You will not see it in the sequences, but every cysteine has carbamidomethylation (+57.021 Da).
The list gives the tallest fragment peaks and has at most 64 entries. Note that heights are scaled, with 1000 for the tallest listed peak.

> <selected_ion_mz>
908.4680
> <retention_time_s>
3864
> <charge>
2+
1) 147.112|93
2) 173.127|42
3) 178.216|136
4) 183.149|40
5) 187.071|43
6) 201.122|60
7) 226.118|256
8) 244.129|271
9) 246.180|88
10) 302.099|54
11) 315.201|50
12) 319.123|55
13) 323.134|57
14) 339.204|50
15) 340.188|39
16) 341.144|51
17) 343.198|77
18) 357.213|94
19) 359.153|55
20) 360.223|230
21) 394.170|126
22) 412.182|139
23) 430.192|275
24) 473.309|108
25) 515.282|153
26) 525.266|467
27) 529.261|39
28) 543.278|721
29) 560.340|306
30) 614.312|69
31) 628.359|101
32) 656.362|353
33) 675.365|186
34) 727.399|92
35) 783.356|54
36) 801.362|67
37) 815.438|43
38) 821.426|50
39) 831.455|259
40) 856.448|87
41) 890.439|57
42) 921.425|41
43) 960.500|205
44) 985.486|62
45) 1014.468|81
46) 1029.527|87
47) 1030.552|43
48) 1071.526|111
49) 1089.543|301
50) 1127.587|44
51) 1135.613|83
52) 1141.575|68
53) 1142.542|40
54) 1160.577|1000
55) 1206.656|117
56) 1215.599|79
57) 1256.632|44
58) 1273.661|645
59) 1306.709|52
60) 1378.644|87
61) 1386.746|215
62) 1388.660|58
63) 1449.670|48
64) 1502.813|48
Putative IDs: {"ADDKLIAEEGVDSLNVK": "99%"}
Modifications: none | Calculated mass: 1814.9262 Da | Share of listed intensity explained: 76% | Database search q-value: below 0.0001 | Precursor neutral mass: 1814.921 Da
Matched peaks:
- y11, 1160.577
- b5, 543.278
- y12, 1273.661
- b5-H2O, 525.266
- b6, 656.362
- y5, 560.340
- y10, 1089.543
- b4, 430.192
- int DK, 244.129
- y8, 831.455
- y3, 360.223
- y13, 1386.746
- y9, 960.500
- y6, 675.365
- a5, 515.282
- b4-H2O, 412.182
- y10-H2O, 1071.526
- y4, 473.309
- int DKL, 357.213
- y1, 147.112
- b7, 727.399
- y2, 246.180
- b8, 856.448
- y3-NH3, 343.198
- b11, 1141.575
- b9, 985.486
- int SL, 201.122
- int DDK, 359.153
- b3, 302.099
- y12-NH3, 1256.632
- b2, 187.071
- y15++, 815.438
- int SL-CO, 173.127

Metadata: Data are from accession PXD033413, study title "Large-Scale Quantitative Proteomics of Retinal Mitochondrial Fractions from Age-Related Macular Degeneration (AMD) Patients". The biological material was derived from Homo sapiens. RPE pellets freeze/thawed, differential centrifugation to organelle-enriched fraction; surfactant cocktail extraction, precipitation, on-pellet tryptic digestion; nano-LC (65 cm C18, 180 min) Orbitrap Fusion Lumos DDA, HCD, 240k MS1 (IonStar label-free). Experimental condition: material: retinal pigment epithelium, organelle-enriched fraction; clinical group: early AMD (Minnesota Grading System stage 2). Enzyme used for proteolysis: trypsin. The measurements were made on Orbitrap Fusion Lumos.